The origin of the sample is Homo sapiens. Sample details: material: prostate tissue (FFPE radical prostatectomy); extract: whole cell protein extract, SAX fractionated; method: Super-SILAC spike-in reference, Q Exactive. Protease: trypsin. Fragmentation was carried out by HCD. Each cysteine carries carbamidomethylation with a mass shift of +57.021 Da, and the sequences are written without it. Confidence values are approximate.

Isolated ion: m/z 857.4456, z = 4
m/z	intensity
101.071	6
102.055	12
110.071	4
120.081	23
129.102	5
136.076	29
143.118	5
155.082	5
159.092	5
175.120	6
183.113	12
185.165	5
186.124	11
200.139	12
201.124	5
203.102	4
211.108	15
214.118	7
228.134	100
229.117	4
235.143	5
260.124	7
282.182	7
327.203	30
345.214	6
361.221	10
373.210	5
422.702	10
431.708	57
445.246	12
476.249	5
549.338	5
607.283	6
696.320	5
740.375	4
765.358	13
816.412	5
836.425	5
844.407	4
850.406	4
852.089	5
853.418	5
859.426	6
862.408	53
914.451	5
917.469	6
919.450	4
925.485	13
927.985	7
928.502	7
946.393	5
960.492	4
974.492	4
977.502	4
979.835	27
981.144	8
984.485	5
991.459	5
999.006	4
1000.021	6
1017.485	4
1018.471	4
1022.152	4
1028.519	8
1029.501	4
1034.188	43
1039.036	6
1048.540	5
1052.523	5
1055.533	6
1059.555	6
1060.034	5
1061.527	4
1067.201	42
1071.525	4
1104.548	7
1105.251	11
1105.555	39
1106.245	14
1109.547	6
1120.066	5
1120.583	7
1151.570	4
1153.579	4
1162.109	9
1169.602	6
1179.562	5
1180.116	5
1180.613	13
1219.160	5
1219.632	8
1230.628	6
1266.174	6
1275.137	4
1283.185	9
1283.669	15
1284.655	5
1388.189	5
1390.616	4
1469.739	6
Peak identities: 175.120: y1+ +R | 361.221: y3+ +SV | 476.249: y4+ +D | 607.283: y5+ +M | 765.358: y7+ +GT | 862.408: y8+ +P | 431.708: y8++ | 991.459: y9+ +E | 1104.548: y10+ +L | 927.985: y17++ | 1180.116: y22++ | 1230.628: y23++ +T | 1266.174: y24++ +A | 925.485: y26+++ +NE | 979.835: y27+++ +Y | 1034.188: y28+++ +Y | 1067.201: y29+++ +V | 228.134: b2+ +IN | 327.203: b3+ +V | 1162.109: b21++ | 1283.185: b23++ +LE | 984.485: b27+++ | 844.407: y8-H2O+ | 422.702: y8-H2O++ | 211.108: b2-NH3+ | 1153.579: b21-NH3++ | 200.139: a2+ | 155.082: int(PG) | 186.124: int(GK) | 201.124: int(DL-CO) | 214.118: int(NV) | 229.117: int(DL) | 102.055: immonium E | 136.076: immonium Y | 1180.613: y22++ isotope
Hits:
1. INVYYNEATGGKYVPRAVLVDLEPGTMDSVR (confidence 0.99)
Mods: none
Elemental formula: C152H240N40O48S
Calculated monoisotopic mass: 3425.7289 Da
Matched intensity: 58%
Cleavages seen: 16 of 30
Source protein: Tubulin beta-4B chain (TUBB4B, P68371)